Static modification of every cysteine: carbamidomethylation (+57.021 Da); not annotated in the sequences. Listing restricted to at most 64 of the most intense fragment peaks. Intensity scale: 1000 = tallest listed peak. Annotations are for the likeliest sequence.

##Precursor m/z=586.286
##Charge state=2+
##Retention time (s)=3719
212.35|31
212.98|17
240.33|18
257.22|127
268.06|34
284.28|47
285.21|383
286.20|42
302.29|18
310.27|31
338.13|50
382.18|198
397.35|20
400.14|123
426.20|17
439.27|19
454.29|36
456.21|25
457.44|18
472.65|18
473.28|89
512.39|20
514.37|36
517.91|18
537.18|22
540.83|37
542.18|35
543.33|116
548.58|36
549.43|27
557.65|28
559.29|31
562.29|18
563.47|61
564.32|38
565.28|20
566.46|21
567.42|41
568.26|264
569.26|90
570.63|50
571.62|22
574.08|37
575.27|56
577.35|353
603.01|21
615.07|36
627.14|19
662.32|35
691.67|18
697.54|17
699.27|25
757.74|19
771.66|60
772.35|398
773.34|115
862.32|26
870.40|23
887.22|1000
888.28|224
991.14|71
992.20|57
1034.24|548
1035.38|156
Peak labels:
- a(2)+, 257.22
- b(2)+, 285.21
- y(2)+, 310.27
- b(3)-H2O+, 382.18
- b(3)+, 400.14
- y(3)-NH3+, 456.21
- y(3)+, 473.28
- b(4)-H2O+ or y(4)-H2O+, 568.26
- prec-H2O++, 577.35
- b(5)+, 699.27
- y(5)+, 772.35
- y(5)+ 13C, 773.34
- b(6)+, 862.32
- y(6)-NH3+, 870.40
- y(6)+, 887.22
- y(6)+ 13C, 888.28
- y(7)+, 1034.24
- y(7)+ 13C, 1035.38
Leading candidate: HFDWLYER[Label:13C(6)], confident, 99%
Modified residues: a heavy SILAC label on R8
Explained intensity: 72%
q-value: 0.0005
From protein: Sorting nexin-9 (Snx9, Q91VH2)
Protein's organism: Mus musculus
Residues the ladder does not order: W4-L5, E7-R8

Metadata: The sample analysed here came from Mus musculus. Conditions of this sample: strain: TtT/GF; material: cultured cells; silac mix: vehicle (light) and SB431542 TGFβ receptor I inhibitor (heavy); fraction: fraction 7. Digestion protease: trypsin. Run on LTQ Orbitrap. Fragment masses are of low resolution, good to about 0.5 m/z.